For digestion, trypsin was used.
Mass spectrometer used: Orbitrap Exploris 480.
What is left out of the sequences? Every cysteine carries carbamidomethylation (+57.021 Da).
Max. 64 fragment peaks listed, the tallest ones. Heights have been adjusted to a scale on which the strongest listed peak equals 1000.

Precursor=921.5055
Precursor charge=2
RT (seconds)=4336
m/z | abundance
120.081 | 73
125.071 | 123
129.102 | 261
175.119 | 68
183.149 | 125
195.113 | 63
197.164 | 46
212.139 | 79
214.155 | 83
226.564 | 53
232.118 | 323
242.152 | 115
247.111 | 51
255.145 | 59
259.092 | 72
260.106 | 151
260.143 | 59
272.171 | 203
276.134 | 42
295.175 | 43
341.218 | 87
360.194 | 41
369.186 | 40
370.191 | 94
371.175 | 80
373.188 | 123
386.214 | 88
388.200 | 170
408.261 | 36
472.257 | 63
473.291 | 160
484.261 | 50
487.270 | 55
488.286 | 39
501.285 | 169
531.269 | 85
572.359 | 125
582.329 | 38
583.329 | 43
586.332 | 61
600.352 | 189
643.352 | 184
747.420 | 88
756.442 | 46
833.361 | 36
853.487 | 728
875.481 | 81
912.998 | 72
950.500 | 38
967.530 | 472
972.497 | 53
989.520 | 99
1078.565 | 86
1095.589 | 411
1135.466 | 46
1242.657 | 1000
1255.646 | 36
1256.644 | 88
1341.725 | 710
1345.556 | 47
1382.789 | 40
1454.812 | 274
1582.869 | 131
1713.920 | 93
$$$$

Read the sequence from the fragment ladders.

The 2+ precursor at m/z 921.5055 corresponds to a neutral mass of 1840.996 Da.

Reading the y ions from the C-terminus, with water plus a proton (19.018) as the start:
y1 175.119: +156.101 = R
y2 272.171: +97.052 = P
y3 386.214: +114.043 = N
y5 586.332: +200.118 = a gap, perhaps L/I + S, or T + V
y6 643.352: +57.020 = G
y7 756.442: +113.090 = L/I
y8 853.487: +97.045 = P
y9 967.530: +114.043 = N
y10 1095.589: +128.059 = Q
y11 1242.657: +147.068 = F
y12 1341.725: +99.068 = V
y13 1454.812: +113.087 = L/I
y14 1582.869: +128.057 = Q
y15 1713.920: +131.051 = M
Spacing between the final y ion and MH+: 128.08 = K

The b-ion series, read from the N-terminus, with a start of 1.007 (one proton):
b2 260.143: +259.136 = a gap, perhaps K + M
b3 388.200: +128.057 = Q
b4 501.285: +113.085 = L/I
b5 600.352: +99.067 = V
b6 747.420: +147.068 = F
b7 875.481: +128.061 = Q
b8 989.520: +114.039 = N

So far the sequence reads KMQLVFQNPLG[200.118 Da]NPR, with masses in place of the unread parts. I and L are not distinguished.

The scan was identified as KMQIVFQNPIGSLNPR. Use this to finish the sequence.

200.118 Da is SL, whose residues add up to 200.116.
Whole peptide: calculated 1840.998 Da, measured 1840.996.

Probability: 99%
Annotation: 120.081 [immonium F], 175.119 [y1], 255.145 [y2-NH3], 260.106 [internal MQ], 260.143 [b2], 272.171 [y2], 276.134 [internal FQ], 341.218 [internal QIV], 369.186 [y3-NH3], 370.191 [b3-H2O], 371.175 [b3-NH3], 373.188 [internal MQI], 386.214 [y3], 388.200 [b3], 472.257 [internal MQIV], 473.291 [a4], 488.286 [internal QIVF], 501.285 [b4], 572.359 [a5], 583.329 [b5-NH3], 586.332 [y5], 600.352 [b5], 643.352 [y6], 747.420 [b6], 756.442 [y7], 853.487 [y8], 875.481 [b7], 912.998 [precursor-NH3²⁺], 950.500 [y9-NH3], 967.530 [y9], 972.497 [b8-NH3], 989.520 [b8], 1078.565 [y10-NH3], 1095.589 [y10], 1242.657 [y11], 1341.725 [y12], 1454.812 [y13], 1582.869 [y14], 1713.920 [y15]